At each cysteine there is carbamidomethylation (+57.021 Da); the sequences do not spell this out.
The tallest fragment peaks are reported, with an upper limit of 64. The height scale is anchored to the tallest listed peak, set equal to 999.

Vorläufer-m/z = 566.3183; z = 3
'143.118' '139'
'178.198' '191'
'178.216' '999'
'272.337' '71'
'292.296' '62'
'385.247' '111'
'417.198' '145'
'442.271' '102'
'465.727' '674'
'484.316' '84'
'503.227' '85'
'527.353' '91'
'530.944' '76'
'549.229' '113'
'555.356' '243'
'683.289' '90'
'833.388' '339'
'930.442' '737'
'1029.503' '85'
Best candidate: GIISALLVPPETEETK
Chance of being right: 0.90
Modifications: none
Molecular formula: C76H129N17O26
Mass error: +2.1 ppm
Backbone bonds with an ion: 5 of 15
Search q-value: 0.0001
Observed mass: 1695.933 Da
Order not fixed by the main ion series: G1-A5, P10-K16
Peak identities:
143.12 a2+
385.25 int(IISA)
417.20 y7++
442.27 b5+
465.73 y8++
527.35 a6+
555.36 b6+
683.29 int(PPETEE)
833.39 y7+
930.44 y8+
1029.50 y9+

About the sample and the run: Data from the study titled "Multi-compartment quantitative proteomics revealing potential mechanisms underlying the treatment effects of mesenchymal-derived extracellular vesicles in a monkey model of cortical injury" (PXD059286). The sample originates from Macaca mulatta. Conditions of this sample: material: depleted plasma; health: cortical injury of primary motor cortex; time: 14 days after injury (before second infusion). Digestion enzyme: trypsin. Fragmentation by HCD; spectra measured on Orbitrap Fusion Lumos.